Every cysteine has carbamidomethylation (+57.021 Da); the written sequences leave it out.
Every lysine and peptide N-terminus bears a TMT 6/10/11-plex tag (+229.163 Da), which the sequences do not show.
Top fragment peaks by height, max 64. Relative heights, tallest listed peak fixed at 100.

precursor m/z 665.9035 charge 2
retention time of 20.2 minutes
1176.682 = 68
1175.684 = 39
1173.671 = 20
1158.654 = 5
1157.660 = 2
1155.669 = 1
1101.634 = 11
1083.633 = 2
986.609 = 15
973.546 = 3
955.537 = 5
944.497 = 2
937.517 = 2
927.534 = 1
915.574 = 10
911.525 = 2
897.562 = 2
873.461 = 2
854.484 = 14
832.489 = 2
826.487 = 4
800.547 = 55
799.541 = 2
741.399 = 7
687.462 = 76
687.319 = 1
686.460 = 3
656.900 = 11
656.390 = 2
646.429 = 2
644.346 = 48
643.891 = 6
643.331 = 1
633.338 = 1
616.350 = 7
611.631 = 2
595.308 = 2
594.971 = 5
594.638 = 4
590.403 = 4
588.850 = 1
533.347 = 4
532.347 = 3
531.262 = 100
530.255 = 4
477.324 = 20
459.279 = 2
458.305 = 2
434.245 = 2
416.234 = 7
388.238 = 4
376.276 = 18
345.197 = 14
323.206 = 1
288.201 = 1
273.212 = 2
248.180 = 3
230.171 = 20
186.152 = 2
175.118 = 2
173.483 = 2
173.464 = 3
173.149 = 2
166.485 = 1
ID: DADLPITK - 99%
Modified residues: only the fixed ones
Formula: C54[13C]8H105N11[15N]2O18
Share of listed intensity explained: 66%
Cleavages seen: 7 of 7
Measured neutral mass: 1329.792 Da
Order not fixed by the main ion series: none
Ions assigned: 230.17 (intact tag), 345.20 (b1), 376.28 (y1), 388.24 (a2), 416.23 (b2), 477.32 (y2), 531.26 (b3), 590.40 (y3), 616.35 (a4), 644.35 (b4), 656.90 (parent-H2O++), 687.46 (y4), 741.40 (b5), 800.55 (y5), 826.49 (a6), 854.48 (b6), 897.56 (y6-H2O), 915.57 (y6), 927.53 (a7), 937.52 (b7-H2O), 955.54 (b7), 986.61 (y7)

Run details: organism=Chlamydomonas reinhardtii. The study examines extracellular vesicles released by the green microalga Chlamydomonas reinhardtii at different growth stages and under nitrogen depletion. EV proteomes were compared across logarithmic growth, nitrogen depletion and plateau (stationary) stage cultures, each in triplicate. Experimental condition: material: extracellular vesicles from culture medium. Proteins were cut into peptides with trypsin. Fragmentation was carried out by HCD, with Orbitrap Fusion as the instrument.